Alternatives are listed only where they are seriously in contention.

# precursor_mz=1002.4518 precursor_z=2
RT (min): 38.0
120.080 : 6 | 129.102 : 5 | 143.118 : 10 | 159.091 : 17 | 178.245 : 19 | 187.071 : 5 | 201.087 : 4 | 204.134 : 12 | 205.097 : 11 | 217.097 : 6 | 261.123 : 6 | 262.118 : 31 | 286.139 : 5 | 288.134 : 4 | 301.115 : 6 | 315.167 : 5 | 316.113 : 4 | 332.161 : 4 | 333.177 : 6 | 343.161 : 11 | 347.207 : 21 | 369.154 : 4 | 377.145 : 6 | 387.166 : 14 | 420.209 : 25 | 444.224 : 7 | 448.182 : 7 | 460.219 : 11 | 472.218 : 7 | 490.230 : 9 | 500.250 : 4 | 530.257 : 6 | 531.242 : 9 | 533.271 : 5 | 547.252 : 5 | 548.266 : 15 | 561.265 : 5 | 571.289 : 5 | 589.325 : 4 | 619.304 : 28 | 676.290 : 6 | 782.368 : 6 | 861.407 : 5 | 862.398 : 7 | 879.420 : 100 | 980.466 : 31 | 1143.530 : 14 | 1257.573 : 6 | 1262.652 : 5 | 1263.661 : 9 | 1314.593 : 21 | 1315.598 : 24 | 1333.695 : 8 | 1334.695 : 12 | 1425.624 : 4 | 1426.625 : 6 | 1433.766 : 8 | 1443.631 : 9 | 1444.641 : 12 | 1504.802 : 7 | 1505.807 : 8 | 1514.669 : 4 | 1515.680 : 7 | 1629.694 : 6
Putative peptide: FGGIDAEGNYTPYAQSEGK
Chance of being right: 99%
Competing matches: none
Mods: none; Calculated mass: 2002.8908 Da; Explained intensity: 74%; Bond coverage: 16 of 18; Observed mass: 2002.889 Da; Order taken from the database: F1-G2, G18-K19
Fragment annotation:
120.080 : 6 = imm(F) | 129.102 : 5 = y1-H2O | 143.118 : 10 = none | 159.091 : 17 = none | 178.245 : 19 = none | 187.071 : 5 = internal-DA | 201.087 : 4 = internal-AE | 204.134 : 12 = y2 | 205.097 : 11 = b2 | 217.097 : 6 = none | 261.123 : 6 = internal-PY | 262.118 : 31 = b3 | 286.139 : 5 = internal-GID | 288.134 : 4 = none | 301.115 : 6 = internal-EGN | 315.167 : 5 = y3-H2O | 316.113 : 4 = internal-DAE | 332.161 : 4 = internal-PYA | 333.177 : 6 = y3 | 343.161 : 11 = internal-GGID | 347.207 : 21 = none | 369.154 : 4 = none | 377.145 : 6 = none | 387.166 : 14 = none | 420.209 : 25 = y4 | 444.224 : 7 = none | 448.182 : 7 = none | 460.219 : 11 = internal-PYAQ | 472.218 : 7 = b5-H2O | 490.230 : 9 = b5 | 500.250 : 4 = none | 530.257 : 6 = y5-H2O | 531.242 : 9 = y5-NH3 | 533.271 : 5 = a6 | 547.252 : 5 = internal-PYAQS | 548.266 : 15 = y5 | 561.265 : 5 = b6 | 571.289 : 5 = none | 589.325 : 4 = none | 619.304 : 28 = y6 | 676.290 : 6 = internal-PYAQSE | 782.368 : 6 = y7 | 861.407 : 5 = y8-H2O | 862.398 : 7 = y8-NH3 | 879.420 : 100 = y8 | 980.466 : 31 = y9 | 1143.530 : 14 = y10 | 1257.573 : 6 = y11 | 1262.652 : 5 = none | 1263.661 : 9 = none | 1314.593 : 21 = y12 | 1315.598 : 24 = y12 iso1 | 1333.695 : 8 = none | 1334.695 : 12 = none | 1425.624 : 4 = y13-H2O | 1426.625 : 6 = y13-H2O iso1 | 1433.766 : 8 = none | 1443.631 : 9 = y13 | 1444.641 : 12 = y13 iso1 | 1504.802 : 7 = none | 1505.807 : 8 = none | 1514.669 : 4 = y14 | 1515.680 : 7 = y14 iso1 | 1629.694 : 6 = y15

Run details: This one is from Prevotella intermedia ATCC 25611 = DSM 20706. Conditions of this sample: strain: ATCC 25611. Proteins were subjected to digestion with trypsin. Acquisition was done on Orbitrap Fusion Lumos.